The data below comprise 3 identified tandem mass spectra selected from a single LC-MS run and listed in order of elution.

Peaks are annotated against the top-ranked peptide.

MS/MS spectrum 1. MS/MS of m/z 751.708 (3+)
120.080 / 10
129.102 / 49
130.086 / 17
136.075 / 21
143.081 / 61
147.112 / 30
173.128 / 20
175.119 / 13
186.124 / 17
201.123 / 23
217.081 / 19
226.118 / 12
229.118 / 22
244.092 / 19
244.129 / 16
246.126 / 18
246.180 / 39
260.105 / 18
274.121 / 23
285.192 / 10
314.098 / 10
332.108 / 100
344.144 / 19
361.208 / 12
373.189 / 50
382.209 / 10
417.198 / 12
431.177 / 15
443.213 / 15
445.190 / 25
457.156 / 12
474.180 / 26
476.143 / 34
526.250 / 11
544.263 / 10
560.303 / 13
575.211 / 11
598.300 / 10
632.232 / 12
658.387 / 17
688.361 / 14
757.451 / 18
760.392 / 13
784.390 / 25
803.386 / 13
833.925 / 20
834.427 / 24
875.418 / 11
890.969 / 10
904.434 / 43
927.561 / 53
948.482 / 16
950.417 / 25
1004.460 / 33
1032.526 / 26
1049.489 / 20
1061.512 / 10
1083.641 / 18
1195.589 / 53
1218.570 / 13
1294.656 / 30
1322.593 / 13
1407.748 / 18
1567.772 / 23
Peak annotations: 147.112 -> y1 +K; 246.180 -> y2 +V; 361.208 -> y3 +D; 560.303 -> y5 +AQ; 688.361 -> y6 +Q; 803.386 -> y7 +D; 904.434 -> y8 +T; 1032.526 -> y9 +K; 1195.589 -> y10 +Y; 598.300 -> y10++; 1294.656 -> y11 +V; 1407.748 -> y12 +L; 1567.772 -> y13 +C[Carbamidomethyl]; 784.390 -> y13++; 833.925 -> y14++ +V; 143.081 -> b1 +[Carbamyl]-V; 244.129 -> b2 +T; 474.180 -> b4 +DD; 1004.460 -> b17++; 129.102 -> y1-H2O; 130.086 -> y1-NH3; 226.118 -> b2-H2O; 314.098 -> TDD-H2O internal; 332.108 -> TDD internal; 344.144 -> DDL internal; 373.189 -> LVC[Carbamidomethyl] internal; 443.213 -> DDLV internal; 445.190 -> TDDL internal; 136.075 -> imm(Y); 834.427 -> y14++ 13C
Proposed peptide: [Carbamyl]-VTDDLVC[Carbamidomethyl]LVYKTDQAQDVK
P(correct): 99%
Chemical formula: C96H157N25O35S
Observed mass: 2252.102 Da

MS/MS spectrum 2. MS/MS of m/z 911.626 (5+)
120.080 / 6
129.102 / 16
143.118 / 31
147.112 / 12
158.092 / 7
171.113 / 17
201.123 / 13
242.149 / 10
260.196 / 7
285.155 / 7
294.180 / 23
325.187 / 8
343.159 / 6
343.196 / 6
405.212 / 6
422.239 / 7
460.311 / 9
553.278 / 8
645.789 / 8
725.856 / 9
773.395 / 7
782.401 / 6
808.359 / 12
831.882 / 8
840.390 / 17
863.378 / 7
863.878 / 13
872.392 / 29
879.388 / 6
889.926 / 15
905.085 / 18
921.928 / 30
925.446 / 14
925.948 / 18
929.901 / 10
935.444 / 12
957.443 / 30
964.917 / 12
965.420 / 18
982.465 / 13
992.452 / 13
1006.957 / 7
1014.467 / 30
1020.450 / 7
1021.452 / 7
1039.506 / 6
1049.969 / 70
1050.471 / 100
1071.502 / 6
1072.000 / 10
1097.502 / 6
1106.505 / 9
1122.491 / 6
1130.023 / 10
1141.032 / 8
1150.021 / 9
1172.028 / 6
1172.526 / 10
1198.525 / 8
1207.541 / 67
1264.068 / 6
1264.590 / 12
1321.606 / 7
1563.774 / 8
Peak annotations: 147.112 -> y1 +K; 294.180 -> y2 +F; 422.239 -> y3 +Q; 553.278 -> y4 +M; 808.359 -> y12++; 872.392 -> y13++ +Q; 921.928 -> y14++ +V; 957.443 -> y15++ +A; 1014.467 -> y16++ +N; 1172.028 -> y19++ +SDL; 171.113 -> b2 +GL; 242.149 -> b3 +A; 343.196 -> b4 +T; 992.452 -> b17++; 1049.969 -> b18++ +D; 1106.505 -> b19++ +L; 1150.021 -> b20++ +S; 1207.541 -> b21++ +D; 1264.068 -> b22++ +L; 129.102 -> y1-H2O; 405.212 -> y3-NH3; 840.390 -> y13-CH4SO++; 863.378 -> y13-H2O++; 863.878 -> y13-NH3++; 889.926 -> y14-CH4SO++; 925.446 -> y15-CH4SO++; 982.465 -> y16-CH4SO++; 325.187 -> b4-H2O; 1097.502 -> b19-H2O++; 1141.032 -> b20-H2O++; 1198.525 -> b21-H2O++; 143.118 -> a2; 201.123 -> LS internal; 285.155 -> NAV internal; 343.159 -> DLN internal; 120.080 -> imm(F); 925.948 -> y15-CH4SO++ 13C; 1050.471 -> b18++ 13C; 1172.526 -> y19++ 13C
Proposed peptide: GLATFC[Carbamidomethyl]LDKDALRDEYDDLSDLNAVQM[Oxidation]ESVREWEMQFK
P(correct): 85%
Next best: anything else [15%]
Chemical formula: C196H301N51O68S3
Observed mass: 4553.094 Da

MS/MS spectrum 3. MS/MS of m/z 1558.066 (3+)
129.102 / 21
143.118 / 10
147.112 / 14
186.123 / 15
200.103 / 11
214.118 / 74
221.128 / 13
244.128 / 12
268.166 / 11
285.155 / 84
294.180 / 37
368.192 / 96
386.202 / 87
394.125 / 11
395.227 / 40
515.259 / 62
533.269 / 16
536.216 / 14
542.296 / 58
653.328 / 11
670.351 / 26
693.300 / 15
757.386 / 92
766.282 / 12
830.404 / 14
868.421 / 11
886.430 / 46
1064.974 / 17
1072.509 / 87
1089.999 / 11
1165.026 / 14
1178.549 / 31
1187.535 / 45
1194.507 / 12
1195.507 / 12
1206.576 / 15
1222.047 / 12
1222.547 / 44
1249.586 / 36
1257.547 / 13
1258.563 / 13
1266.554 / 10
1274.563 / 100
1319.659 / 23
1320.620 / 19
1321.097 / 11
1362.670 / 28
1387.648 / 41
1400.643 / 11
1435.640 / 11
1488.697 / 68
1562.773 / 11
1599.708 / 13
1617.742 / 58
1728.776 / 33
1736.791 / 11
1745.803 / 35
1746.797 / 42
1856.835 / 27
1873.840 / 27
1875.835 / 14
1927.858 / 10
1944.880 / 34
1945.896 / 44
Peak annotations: 147.112 -> y1 +K; 294.180 -> y2 +F; 395.227 -> y3 +T; 542.296 -> y4 +F; 670.351 -> y5 +Q; 757.386 -> y6 +S; 886.430 -> y7 +E; 1072.509 -> y8 +W; 1187.535 -> y9 +D; 1274.563 -> y10 +S; 1387.648 -> y11 +L; 1488.697 -> y12 +T; 1617.742 -> y13 +E; 1745.803 -> y14 +Q; 1873.840 -> y15 +Q; 1944.880 -> y16 +A; 214.118 -> b2 +[Carbamyl]-GL; 285.155 -> b3 +A; 386.202 -> b4 +T; 533.269 -> b5 +F; 693.300 -> b6 +C[Carbamidomethyl]; 1178.549 -> b10; 1249.586 -> b11 +A; 1362.670 -> b12 +L; 1222.047 -> b21++; 129.102 -> y1-H2O; 653.328 -> y5-NH3; 868.421 -> y7-H2O; 1257.547 -> y10-NH3; 1728.776 -> y14-NH3; 1856.835 -> y15-NH3; 1927.858 -> y16-NH3; 368.192 -> b4-H2O; 515.259 -> b5-H2O; 186.123 -> a2; 200.103 -> AQ internal; 244.128 -> DK internal; 394.125 -> YDD internal; 536.216 -> FC[Carbamidomethyl]LD internal; 1746.797 -> y14 13C; 1945.896 -> y16 13C
Proposed peptide: [Carbamyl]-GLATFC[Carbamidomethyl]LDKEALKDEYDDLSDLTAAQQETLSDWESQFTFK
P(correct): 90%
Chemical formula: C205H307N49O74S
Observed mass: 4671.176 Da

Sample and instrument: The sample derives from Homo sapiens. Experimental condition: clinical group: histologically normal; time: fetal; material: testis; extract: basic reversed-phase peptide fractionation; method: basic reversed-phase fractionation, LTQ Orbitrap Elite; fraction: 10. The peptides result from digestion with trypsin. Fragmentation used: HCD.